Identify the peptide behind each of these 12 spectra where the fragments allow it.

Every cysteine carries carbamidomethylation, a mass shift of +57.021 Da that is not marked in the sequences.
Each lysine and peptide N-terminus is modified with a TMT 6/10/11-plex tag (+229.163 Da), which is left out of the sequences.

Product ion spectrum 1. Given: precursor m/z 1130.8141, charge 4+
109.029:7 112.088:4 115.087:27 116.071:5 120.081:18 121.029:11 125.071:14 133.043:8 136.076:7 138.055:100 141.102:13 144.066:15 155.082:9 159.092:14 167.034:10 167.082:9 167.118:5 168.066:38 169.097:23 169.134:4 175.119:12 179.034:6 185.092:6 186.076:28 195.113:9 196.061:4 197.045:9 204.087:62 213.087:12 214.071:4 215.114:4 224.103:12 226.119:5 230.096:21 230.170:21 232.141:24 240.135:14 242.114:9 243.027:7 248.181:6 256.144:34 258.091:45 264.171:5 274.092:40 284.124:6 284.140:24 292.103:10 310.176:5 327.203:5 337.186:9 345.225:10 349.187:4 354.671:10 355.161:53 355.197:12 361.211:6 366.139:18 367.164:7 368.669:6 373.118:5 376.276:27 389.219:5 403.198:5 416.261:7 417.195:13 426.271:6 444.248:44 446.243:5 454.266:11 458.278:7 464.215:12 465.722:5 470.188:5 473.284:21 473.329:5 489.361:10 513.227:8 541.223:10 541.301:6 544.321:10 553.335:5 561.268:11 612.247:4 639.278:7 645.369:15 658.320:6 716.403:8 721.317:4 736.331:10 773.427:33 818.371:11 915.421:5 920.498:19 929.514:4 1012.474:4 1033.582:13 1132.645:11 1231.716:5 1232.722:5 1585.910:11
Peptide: unassigned

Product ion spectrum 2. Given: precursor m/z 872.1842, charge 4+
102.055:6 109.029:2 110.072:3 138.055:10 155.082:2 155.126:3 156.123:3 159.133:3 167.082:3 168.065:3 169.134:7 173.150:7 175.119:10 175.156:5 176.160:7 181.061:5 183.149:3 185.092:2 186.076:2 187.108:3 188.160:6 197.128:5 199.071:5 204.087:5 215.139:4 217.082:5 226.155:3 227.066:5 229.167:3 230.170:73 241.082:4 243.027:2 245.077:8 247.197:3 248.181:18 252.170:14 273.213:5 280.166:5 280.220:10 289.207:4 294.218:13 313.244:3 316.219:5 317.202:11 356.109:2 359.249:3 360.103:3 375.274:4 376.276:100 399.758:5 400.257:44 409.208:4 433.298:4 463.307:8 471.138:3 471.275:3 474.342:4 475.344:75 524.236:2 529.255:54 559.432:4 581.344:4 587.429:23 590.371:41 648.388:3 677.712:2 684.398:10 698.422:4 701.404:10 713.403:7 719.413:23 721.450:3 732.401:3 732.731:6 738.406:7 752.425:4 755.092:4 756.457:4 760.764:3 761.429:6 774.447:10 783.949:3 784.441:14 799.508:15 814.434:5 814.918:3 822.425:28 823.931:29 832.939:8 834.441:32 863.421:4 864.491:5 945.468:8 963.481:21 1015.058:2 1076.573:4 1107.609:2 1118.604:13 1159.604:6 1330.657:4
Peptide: unknown

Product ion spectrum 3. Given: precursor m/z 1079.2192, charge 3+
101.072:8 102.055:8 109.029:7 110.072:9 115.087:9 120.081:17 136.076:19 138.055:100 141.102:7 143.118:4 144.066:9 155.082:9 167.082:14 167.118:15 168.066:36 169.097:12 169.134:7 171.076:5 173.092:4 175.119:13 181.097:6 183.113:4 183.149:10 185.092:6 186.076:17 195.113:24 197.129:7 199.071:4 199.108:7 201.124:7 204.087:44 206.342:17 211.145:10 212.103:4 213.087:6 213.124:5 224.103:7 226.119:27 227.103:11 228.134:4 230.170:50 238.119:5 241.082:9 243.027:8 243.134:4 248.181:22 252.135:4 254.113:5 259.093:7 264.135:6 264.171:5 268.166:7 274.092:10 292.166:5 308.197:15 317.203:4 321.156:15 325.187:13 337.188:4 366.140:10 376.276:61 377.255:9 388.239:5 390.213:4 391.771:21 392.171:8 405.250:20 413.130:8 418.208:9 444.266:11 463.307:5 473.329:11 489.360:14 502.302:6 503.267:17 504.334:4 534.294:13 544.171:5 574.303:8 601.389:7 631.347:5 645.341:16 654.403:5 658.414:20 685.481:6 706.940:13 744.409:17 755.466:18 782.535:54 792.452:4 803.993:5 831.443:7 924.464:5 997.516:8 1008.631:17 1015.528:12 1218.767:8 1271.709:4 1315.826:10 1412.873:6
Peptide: unassigned

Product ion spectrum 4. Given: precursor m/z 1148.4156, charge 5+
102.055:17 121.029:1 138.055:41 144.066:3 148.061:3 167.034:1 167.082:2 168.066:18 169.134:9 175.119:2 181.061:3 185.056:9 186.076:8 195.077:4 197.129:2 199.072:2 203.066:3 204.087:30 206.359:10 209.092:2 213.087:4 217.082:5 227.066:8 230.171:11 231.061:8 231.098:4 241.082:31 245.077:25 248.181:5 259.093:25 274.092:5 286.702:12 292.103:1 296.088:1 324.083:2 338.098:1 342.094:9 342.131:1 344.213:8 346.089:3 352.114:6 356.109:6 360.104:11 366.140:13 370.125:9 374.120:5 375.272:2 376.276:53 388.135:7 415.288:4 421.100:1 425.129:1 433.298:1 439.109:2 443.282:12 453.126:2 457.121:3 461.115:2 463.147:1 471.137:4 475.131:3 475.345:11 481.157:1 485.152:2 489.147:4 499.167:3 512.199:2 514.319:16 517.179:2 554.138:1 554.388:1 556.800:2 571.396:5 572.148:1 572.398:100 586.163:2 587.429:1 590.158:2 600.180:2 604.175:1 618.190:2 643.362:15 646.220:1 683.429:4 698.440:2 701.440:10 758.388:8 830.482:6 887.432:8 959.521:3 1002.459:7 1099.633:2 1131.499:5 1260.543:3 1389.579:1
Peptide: not identified

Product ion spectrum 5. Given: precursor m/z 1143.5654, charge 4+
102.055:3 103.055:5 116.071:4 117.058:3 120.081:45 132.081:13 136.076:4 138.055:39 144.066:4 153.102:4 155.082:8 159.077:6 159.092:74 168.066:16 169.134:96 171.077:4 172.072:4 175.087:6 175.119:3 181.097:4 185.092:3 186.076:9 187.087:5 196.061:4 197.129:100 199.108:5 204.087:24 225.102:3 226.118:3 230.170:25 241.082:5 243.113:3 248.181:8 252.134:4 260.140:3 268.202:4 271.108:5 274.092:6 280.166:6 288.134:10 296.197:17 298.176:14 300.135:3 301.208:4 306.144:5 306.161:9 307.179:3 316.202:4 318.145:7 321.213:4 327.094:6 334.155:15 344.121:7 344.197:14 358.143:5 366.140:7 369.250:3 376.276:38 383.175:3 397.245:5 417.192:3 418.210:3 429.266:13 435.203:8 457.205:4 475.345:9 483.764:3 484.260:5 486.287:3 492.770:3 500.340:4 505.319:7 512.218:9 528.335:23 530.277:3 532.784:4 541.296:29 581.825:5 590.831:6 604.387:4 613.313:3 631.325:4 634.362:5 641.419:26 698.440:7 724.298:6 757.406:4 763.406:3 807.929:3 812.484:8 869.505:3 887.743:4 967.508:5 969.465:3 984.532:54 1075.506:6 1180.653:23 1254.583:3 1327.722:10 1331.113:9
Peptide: AQVLGNGDPVFWTPVVPGPMEPDGKDEEEEEEEEK with an M+1 precursor
Match confidence: secure
Molecular formula: C193[13C]12H312N43[15N]3O69S; Bond coverage: 17 of 34
Annotation:
102.055: immonium E
120.081: immonium F
159.092: immonium W
230.170: intact tag
252.134: int PGP
280.166: int TPV-H2O
296.197: int PVV
298.176: int TPV
301.208: b1
344.121: int GNGD
344.197: int PVF
358.143: int PME
376.276: y1
383.175: int PGPM
397.245: int TPVV
417.192: int FWT-H2O
429.266: b2
435.203: int FWT
484.260: int WTPV
500.340: a3
505.319: y2
512.218: int PGPME
528.335: b3
530.277: int PVFW
631.325: int PVFWT
634.362: y3
641.419: b4
698.440: b5
763.406: y4
812.484: b6
869.505: b7
887.743: y19+++
967.508: b8-NH3
969.465: y12++
984.532: b8
1075.506: y14++
1180.653: b10
1327.722: b11
1331.113: y19++

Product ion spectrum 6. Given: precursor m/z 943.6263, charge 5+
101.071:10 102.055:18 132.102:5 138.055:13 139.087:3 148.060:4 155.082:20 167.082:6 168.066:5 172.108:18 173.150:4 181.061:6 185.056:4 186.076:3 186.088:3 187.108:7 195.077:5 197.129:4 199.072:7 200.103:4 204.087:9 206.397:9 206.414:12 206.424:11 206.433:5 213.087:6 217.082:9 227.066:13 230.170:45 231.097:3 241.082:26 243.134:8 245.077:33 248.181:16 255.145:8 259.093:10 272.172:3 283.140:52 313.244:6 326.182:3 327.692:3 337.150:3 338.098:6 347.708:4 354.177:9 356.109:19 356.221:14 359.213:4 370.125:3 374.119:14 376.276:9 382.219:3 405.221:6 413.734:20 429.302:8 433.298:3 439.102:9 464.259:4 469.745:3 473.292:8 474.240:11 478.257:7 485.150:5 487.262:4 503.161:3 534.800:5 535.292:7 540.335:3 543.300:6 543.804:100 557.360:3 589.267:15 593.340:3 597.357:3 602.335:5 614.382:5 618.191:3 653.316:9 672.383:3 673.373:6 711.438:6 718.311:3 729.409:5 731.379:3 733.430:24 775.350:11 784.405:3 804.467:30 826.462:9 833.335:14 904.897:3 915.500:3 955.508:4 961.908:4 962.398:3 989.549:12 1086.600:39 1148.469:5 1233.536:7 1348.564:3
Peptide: unknown

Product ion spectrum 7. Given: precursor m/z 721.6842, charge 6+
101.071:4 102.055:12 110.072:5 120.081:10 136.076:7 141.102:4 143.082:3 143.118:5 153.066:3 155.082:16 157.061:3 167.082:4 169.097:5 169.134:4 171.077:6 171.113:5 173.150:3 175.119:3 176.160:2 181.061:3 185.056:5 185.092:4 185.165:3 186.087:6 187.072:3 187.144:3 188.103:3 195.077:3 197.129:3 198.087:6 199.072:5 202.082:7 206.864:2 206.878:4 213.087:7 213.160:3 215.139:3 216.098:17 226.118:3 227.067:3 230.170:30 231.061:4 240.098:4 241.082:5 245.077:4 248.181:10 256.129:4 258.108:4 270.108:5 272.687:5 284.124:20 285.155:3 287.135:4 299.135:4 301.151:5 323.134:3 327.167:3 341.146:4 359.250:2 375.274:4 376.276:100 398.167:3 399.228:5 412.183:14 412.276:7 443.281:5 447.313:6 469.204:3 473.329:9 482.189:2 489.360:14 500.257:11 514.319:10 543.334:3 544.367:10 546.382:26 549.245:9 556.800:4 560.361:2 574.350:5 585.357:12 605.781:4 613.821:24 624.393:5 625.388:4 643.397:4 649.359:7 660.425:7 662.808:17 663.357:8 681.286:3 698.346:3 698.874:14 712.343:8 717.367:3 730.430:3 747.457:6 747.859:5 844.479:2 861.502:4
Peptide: unidentified

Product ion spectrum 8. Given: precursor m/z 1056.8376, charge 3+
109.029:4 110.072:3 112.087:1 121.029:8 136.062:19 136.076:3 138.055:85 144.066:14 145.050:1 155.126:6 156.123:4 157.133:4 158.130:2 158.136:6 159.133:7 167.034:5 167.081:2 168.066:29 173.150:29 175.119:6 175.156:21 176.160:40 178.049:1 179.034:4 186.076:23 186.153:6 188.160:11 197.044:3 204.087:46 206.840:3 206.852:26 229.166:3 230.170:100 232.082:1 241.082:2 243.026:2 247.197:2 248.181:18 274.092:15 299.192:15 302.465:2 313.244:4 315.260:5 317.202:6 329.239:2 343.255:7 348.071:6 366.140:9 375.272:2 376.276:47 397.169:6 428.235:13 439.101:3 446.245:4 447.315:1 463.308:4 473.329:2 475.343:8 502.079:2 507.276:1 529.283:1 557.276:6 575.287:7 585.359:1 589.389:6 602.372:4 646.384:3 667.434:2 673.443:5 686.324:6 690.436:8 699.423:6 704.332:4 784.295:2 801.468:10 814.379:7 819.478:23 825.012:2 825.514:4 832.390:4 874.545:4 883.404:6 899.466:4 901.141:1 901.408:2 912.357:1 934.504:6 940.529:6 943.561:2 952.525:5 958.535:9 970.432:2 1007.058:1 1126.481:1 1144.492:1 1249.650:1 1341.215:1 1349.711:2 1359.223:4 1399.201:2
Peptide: no confident match

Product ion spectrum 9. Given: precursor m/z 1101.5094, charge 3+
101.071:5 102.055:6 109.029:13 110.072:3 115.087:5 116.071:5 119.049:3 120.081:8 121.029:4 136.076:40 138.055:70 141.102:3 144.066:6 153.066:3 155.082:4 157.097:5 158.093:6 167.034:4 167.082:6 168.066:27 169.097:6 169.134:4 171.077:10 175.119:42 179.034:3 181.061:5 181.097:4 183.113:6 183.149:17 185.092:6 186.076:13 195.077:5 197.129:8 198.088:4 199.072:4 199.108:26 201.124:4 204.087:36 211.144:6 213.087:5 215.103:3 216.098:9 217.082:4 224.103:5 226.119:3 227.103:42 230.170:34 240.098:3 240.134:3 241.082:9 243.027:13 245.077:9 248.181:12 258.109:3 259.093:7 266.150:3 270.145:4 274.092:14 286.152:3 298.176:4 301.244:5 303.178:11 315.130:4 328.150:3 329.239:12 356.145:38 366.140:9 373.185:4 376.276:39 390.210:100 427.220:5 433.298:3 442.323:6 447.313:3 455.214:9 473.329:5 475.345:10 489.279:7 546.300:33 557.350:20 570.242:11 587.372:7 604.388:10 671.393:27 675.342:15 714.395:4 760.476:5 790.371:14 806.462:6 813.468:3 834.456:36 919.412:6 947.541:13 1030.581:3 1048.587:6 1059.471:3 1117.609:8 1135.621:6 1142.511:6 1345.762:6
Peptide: unidentified

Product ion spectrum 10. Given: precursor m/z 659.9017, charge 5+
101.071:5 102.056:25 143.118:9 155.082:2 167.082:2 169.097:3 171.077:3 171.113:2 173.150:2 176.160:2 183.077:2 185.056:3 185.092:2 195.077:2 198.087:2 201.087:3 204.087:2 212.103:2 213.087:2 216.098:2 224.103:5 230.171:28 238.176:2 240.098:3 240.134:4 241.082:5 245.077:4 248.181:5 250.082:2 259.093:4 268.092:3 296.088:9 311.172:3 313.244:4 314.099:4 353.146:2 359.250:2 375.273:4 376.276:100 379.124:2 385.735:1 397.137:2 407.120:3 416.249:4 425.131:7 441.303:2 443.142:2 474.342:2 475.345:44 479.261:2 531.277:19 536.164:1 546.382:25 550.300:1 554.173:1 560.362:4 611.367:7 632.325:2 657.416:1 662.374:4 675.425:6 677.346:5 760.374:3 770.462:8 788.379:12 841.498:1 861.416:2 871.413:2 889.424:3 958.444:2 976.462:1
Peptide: unassigned

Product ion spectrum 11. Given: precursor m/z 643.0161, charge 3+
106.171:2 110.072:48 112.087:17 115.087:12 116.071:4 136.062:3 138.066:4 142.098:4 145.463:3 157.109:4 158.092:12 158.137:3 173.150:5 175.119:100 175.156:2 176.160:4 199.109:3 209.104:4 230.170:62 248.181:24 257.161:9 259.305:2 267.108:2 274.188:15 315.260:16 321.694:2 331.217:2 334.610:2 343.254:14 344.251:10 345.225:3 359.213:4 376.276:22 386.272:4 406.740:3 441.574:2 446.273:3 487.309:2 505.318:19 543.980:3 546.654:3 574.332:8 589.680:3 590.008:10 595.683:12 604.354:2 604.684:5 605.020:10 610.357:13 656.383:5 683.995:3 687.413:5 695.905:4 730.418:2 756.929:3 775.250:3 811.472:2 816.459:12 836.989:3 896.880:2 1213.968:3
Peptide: RS(ph)TITSREIQTAVR
Match confidence: uncertain
Could also be: RSTITS(ph)REIQTAVR - outside chance; RST(ph)ITSREIQTAVR - outside chance; RSTIT(ph)SREIQTAVR - outside chance
Annotation, taking the likeliest candidate:
112.087: immonium R-NH3
157.109: y1-H2O
158.092: y1-NH3
175.119: y1
230.170: intact tag
257.161: y2-NH3
274.188: y2
345.225: y3
386.272: b1
446.273: y4
574.332: y5
610.357: parent-H3PO4+++
687.413: y6
816.459: y7

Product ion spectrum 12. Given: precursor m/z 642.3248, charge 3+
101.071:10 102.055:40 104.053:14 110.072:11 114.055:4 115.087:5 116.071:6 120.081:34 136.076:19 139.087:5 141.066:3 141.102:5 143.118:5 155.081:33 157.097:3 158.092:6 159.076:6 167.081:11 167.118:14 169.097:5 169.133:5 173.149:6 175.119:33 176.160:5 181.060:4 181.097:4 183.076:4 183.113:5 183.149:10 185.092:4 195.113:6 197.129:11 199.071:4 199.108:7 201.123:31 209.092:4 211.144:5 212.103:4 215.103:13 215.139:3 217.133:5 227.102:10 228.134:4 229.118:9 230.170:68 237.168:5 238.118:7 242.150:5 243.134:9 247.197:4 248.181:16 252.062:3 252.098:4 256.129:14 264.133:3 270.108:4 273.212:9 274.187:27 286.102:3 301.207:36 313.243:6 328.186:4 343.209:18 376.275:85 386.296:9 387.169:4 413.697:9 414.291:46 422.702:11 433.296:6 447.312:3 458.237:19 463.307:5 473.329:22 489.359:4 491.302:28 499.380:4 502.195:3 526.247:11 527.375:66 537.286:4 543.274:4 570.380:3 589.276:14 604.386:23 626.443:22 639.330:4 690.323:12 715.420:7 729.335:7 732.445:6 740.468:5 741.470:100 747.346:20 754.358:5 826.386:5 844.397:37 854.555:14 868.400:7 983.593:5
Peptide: AILVDLEPGTMDS(ph)VR
Match confidence: secure
Molecular formula: C77[13C]4H139N19[15N]O29PS; Bond coverage: 9 of 14
Annotation:
102.055: immonium E
104.053: immonium M
158.092: y1-NH3
175.119: y1
230.170: intact tag
238.118: int PGT-H2O
256.129: int PGT
273.212: a1
274.187: y2
301.207: b1
328.186: int LVD
343.209: y3-H3PO4
386.296: a2
387.169: int PGTM
414.291: b2
422.702: y8-H3PO4++
458.237: y4-H3PO4
499.380: a3
502.195: int PGTMD
527.375: b3
589.276: y5-H3PO4
626.443: b4
690.323: y6-H3PO4
741.470: b5
747.346: y7-H3PO4
844.397: y8-H3PO4
854.555: b6
983.593: b7

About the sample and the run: Organism: Homo sapiens. Analysis was carried out on Q Exactive.